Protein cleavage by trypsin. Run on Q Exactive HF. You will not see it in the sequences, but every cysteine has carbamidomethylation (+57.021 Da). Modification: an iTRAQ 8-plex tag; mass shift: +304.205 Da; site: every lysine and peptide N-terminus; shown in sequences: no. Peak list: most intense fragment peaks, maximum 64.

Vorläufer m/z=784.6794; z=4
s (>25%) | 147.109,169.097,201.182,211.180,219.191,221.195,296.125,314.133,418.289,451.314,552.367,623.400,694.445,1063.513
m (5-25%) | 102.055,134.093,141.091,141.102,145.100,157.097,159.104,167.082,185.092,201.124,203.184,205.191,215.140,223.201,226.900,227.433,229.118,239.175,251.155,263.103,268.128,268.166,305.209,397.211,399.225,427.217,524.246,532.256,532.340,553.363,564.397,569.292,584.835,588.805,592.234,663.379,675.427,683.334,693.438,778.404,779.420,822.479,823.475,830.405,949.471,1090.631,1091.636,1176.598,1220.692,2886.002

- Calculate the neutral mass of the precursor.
  3134.688 Da. Working: subtract the proton mass 1.00728 from the m/z, then multiply by 4.

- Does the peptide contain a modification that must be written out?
  No, none.

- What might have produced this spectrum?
  LNMDGNNLVTIPSELPSTLEELK (prob. 0.99)

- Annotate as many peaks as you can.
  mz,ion
451.314,y1+ +K
564.397,y2+ +L
693.438,y3+ +E
822.479,y4+ +E
1220.692,y8+
418.289,b1+ +L
532.340,b2+ +N
663.379,b3+ +M
778.404,b4+ +D
949.471,b6+ +GN
1063.513,b7+ +N
1176.598,b8+ +L
675.427,y3-H2O+
314.133,internal-PSE
427.217,internal-IPSE
102.055,imm. E
305.209,intact tag

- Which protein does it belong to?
  Extracellular matrix protein 2 (ECM2, A0A452F2X6), residues 400 to 422 (not unique: other genes encoding it, 3).

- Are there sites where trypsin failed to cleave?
  None.